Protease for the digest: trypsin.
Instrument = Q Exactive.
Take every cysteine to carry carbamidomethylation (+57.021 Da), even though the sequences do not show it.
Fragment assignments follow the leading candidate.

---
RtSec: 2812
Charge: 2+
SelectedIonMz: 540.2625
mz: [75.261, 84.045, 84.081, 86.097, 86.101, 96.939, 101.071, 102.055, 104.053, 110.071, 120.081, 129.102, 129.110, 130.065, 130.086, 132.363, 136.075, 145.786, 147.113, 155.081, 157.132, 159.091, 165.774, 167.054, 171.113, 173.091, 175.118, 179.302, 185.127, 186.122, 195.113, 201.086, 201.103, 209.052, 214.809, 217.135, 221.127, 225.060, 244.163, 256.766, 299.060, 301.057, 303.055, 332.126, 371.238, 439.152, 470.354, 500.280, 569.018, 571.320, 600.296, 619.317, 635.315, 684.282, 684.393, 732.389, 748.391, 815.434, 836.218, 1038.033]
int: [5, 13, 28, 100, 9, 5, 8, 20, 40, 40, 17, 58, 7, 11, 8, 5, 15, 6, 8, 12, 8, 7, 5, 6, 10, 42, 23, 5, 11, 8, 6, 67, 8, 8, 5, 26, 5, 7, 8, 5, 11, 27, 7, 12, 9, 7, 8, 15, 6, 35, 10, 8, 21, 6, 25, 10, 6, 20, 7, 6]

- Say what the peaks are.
  175.12,y1 +R
635.32,y5
748.39,y6 +L
201.09,b2 +AE
332.13,b3 +M
371.24,y3-CH4SO
500.28,y4-CH4SO
571.32,y5-CH4SO
815.43,y7-CH4SO
173.09,a2
84.05,E-H2O immonium
86.10,L/I immonium
102.06,E immonium
104.05,M immonium

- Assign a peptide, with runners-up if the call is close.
  AEMLAELM[Oxidation]R (0.98)

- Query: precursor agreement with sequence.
  Against the calculated m/z of 540.2648, the error is -4.3 ppm.

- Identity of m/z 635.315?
  Peak at m/z 635.315, assigned y5: the last 5 residues (AELMR), charge 1+.

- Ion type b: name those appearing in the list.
  b2 and b3.